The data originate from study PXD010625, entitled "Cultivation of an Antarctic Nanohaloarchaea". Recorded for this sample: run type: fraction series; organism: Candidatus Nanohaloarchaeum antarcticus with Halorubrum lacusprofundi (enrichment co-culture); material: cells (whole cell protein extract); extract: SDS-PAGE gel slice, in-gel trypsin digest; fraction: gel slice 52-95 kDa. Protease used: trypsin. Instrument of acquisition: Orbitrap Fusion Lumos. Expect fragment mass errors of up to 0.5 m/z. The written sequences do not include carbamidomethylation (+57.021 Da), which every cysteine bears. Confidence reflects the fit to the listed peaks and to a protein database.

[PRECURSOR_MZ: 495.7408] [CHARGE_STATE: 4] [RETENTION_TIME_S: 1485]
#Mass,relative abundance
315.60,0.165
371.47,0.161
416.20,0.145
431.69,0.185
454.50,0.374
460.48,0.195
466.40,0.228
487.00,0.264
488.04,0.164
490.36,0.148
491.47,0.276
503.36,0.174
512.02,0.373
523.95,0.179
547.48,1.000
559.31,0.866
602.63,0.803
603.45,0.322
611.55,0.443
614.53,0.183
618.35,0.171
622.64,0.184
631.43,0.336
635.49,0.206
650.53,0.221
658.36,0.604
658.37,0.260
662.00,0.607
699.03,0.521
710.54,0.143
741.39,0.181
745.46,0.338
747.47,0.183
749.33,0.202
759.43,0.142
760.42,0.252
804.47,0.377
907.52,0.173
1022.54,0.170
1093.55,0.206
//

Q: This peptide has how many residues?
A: 17 amino acid residues.

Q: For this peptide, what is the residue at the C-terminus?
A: K = lysine.

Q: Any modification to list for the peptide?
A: No, nothing to report.

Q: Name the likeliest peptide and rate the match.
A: DGRTEVTQADFEQAREK
Probability correct: 99%
Other possibilities: -

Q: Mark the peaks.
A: 503.36 [y4] | 631.43 [y5] | 760.42 [y6] | 907.52 [y7] | 454.50 [y7^2] | 1022.54 [y8] | 512.02 [y8^2] | 1093.55 [y9] | 547.48 [y9^2] | 611.55 [y10^2] | 662.00 [y11^2] | 622.64 [y16^3] | 559.31 [b5] | 658.36 [b6] | 759.43 [b7] | 741.39 [b7-H2O] | 491.47 [p-H2O^4]

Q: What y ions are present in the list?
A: y4, y5, y6, y7, y8, y9, y10, y11 and y16.

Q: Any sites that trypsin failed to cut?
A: 2 found, after R3 and R15.

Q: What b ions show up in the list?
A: b5, b6 and b7.

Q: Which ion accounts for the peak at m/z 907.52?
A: m/z 907.52 = y7; the last 7 residues (FEQAREK), charge 1+.